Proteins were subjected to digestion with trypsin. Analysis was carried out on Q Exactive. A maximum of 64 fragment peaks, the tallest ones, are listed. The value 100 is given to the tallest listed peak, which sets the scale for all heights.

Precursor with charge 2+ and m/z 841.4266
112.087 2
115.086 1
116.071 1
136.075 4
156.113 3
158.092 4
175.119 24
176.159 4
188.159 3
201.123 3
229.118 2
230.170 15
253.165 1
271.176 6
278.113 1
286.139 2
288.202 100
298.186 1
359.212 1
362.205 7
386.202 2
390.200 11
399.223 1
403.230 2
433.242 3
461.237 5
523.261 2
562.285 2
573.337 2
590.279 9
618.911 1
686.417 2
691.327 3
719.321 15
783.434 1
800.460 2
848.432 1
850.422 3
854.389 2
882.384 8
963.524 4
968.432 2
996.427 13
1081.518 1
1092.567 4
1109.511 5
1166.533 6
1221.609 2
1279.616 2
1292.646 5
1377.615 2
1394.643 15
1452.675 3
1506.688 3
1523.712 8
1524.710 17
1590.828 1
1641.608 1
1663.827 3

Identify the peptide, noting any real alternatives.
1. [TMT6plex]-C[Carbamidomethyl]AEEYNLGLDIR: confident

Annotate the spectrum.
y_1+ 175.119, y_2+ 288.202, y_3+ 403.230, y_5+ 573.337, y_6+ 686.417, y_7+ 800.460, y_8+ 963.524, y_9+ 1092.567, y_10+ 1221.609, y_11+ 1292.646, b_1+ 390.200, b_2+ 461.237, b_3+ 590.279, b_4+ 719.321, b_5+ 882.384, b_6+ 996.427, b_7+ 1109.511, b_8+ 1166.533, b_9+ 1279.616, b_10+ 1394.643, y_1-NH3+ 158.092, y_2-NH3+ 271.176, y_3-NH3+ 386.202, y_7-NH3+ 783.434, b_10-NH3+ 1377.615, a_1+ 362.205, a_2+ 433.242, a_3+ 562.285, a_4+ 691.327, a_5+ 854.389, a_6+ 968.432, a_7+ 1081.518, int(LD-CO) 201.123, int(LD) 229.118, int(YN) 278.113, int(GLD) 286.139, int(LGLD) 399.223, imm R-NH3 112.087, imm Y 136.075, intact tag 230.170

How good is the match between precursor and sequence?
theoretical_mz=841.4245; error=+2.5 ppm.

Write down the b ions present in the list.
b1, b2, b3, b4, b5, b6, b7, b8, b9 and b10.

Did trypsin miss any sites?
There are none.

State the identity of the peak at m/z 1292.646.
m/z 1292.646 is identified as y_11+, representing the last 11 residues (AEEYNLGLDIR), charge 1+.